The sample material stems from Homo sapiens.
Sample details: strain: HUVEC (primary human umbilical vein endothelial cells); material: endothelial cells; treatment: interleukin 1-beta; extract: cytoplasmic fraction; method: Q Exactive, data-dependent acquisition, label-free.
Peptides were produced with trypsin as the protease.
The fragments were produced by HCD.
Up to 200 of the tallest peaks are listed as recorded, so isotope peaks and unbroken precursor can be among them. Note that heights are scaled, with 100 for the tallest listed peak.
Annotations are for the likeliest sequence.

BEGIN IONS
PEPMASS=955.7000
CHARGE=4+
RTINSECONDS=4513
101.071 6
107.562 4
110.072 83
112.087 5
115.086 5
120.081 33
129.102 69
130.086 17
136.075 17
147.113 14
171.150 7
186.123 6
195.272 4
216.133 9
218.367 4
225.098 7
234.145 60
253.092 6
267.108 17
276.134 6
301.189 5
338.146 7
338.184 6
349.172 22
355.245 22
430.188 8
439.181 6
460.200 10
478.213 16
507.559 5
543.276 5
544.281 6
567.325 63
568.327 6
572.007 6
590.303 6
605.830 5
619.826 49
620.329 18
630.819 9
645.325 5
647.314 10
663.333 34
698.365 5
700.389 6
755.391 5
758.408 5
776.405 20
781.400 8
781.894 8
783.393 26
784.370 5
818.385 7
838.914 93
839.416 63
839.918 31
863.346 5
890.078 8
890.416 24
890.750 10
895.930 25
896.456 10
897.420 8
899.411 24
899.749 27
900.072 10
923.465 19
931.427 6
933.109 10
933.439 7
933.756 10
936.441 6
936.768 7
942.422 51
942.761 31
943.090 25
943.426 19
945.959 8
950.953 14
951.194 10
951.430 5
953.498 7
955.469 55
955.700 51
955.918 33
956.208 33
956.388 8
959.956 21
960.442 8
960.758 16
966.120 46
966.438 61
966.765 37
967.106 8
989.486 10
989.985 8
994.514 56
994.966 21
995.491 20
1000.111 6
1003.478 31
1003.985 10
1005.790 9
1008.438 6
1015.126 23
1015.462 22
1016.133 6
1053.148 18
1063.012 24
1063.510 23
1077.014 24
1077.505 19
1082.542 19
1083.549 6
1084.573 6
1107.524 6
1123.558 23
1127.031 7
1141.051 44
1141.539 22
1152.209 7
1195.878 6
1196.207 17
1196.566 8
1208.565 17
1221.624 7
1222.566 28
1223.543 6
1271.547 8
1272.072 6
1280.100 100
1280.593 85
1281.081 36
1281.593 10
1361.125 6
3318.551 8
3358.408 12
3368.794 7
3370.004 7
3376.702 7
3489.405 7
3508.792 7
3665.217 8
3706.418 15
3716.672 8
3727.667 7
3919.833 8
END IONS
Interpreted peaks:
147.113  y1
234.145  y2
349.172  y3
478.213  y4
663.333  y6
776.405  y7
923.465  y8
994.514  y9
1123.558  y10
630.819  y11++
950.953  y16++
355.245  b3
567.325  b5
783.393  b7
953.498  b9
1082.542  b10
619.826  b11++
781.400  b14++
838.914  b15++
895.930  b16++
959.956  b17++
1003.478  b18++
1077.014  b19++
1141.051  b20++
1222.566  b21++
1280.100  b22++
899.411  b23+++
942.422  b24+++
966.120  b25+++
1015.126  b26+++
1195.878  b31+++
129.102  y1-H2O
130.086  y1-NH3
216.133  y2-H2O
460.200  y4-H2O
645.325  y6-H2O
758.408  y7-H2O
1221.624  b11-NH3
994.966  b18-NH3++
171.150  a2
951.194  prec-NH3++++
186.123  internal-GK
225.098  internal-DH-CO
253.092  internal-DH
267.108  internal-HE
276.134  internal-FQ
338.146  internal-HEA
439.181  internal-PPED
101.071  imm. Q
110.072  imm. H
112.087  imm. R-NH3
120.081  imm. F
136.075  imm. Y
568.327  b5 isotope
620.329  b11++ isotope
781.894  b14++ isotope
839.416  b15++ isotope
839.918  b15++ 2nd isotope
899.749  b23+++ isotope
942.761  b24+++ isotope
943.090  b24+++ 2nd isotope
943.426  b24+++ 3rd isotope
1003.985  b18++ isotope
1015.462  b26+++ isotope
1083.549  b10 isotope
1196.207  b31+++ isotope
1280.593  b22++ isotope
Putative peptide: VVRPDSELGERPPEDNQSFQYDHEAFLGKEDSK selected as M+1, moderate or VVRPDSELGERPPEDNQSFQ[+0.9840]YDHEAFLGKEDSK, very low
Source protein: Reticulocalbin-1 (RCN1, Q15293); Taxon: Homo sapiens; Neutral mass: 3818.771 Da (M+1 peak)